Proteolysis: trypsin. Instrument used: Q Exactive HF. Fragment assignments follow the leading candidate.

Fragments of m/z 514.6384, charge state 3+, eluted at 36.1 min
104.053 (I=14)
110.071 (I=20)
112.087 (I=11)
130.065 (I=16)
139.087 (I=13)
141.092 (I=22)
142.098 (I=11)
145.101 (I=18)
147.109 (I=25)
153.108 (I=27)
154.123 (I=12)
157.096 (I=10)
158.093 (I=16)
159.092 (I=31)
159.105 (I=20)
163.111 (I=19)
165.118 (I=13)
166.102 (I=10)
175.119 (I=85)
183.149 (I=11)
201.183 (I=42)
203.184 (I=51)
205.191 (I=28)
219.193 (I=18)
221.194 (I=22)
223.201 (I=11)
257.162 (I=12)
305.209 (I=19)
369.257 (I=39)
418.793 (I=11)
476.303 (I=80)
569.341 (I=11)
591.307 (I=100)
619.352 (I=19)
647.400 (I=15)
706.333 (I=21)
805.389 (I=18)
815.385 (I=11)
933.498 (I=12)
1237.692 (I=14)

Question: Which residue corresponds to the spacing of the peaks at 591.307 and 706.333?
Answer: Gap of 115.026 observed, consistent with residue mass 115.027 for aspartate (D).

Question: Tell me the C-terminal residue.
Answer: Arginine, symbol R.

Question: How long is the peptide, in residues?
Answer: Number of residues: 7.

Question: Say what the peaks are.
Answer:
y1 175.12
y4 591.31
y5 706.33
y6 805.39
b1++ 369.26
b2++ 418.79
b3++ 476.30
b4++ 569.34
y1-NH3 158.09
y2-NH3 257.16
Imm-M 104.05
Imm-R-NH3 112.09
Imm-W 159.09
whole tag 305.21

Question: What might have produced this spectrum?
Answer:
#1 (itraq8)-K(itraq8)VDWMVR 99%